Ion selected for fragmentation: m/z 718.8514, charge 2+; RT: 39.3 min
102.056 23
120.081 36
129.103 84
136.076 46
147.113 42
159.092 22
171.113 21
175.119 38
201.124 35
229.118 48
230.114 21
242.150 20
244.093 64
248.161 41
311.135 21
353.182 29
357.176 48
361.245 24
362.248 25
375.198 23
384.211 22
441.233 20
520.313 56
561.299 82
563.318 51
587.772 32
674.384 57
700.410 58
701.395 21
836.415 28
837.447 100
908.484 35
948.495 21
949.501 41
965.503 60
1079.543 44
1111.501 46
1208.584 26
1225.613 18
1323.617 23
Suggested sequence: unassigned

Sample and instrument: Organism: Actinia fragacea. Conditions of this sample: extract: SDT buffer protein extract, trypsin digest. The protease used was trypsin. Spectra were acquired by HCD fragmentation; the instrument was Q Exactive HF.